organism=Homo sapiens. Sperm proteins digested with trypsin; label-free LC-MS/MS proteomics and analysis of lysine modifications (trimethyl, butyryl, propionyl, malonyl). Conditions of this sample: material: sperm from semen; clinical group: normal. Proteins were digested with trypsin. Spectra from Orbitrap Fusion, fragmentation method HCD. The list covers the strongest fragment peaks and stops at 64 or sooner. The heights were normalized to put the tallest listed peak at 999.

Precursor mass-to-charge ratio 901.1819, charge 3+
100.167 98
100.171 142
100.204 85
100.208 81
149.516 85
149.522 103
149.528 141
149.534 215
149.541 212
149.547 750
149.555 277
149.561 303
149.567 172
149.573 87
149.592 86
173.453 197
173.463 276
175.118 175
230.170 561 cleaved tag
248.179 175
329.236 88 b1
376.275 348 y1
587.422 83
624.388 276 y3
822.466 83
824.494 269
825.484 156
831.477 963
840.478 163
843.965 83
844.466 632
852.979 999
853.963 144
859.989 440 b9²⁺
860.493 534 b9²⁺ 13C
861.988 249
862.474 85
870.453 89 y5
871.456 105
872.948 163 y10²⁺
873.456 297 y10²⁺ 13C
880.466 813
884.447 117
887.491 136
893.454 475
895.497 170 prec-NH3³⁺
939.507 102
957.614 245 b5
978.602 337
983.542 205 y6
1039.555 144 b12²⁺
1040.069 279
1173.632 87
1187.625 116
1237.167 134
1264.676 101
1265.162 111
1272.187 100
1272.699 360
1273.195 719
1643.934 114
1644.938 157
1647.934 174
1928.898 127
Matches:
- (tmt)-VK(tmt)VGDK(tmt)EC(cam)DIMDTFK(tmt) (0.90)
PTMs: a TMT 6/10/11-plex tag on the N-terminus, a TMT 6/10/11-plex tag on K2, a TMT 6/10/11-plex tag on K6, carbamidomethylation on C8 and a TMT 6/10/11-plex tag on K15; Chemical formula: C108[13C]16H205N23[15N]4O34S2; Intensity explained: 23%; Bonds covered: 6 of 14; Source protein: Dynein axonemal heavy chain 8 (DNAH8, Q96JB1); Measured neutral mass: 2700.524 Da; Stretches of unproven order: K2-D5, K6-D9, M11-D12, T13-F14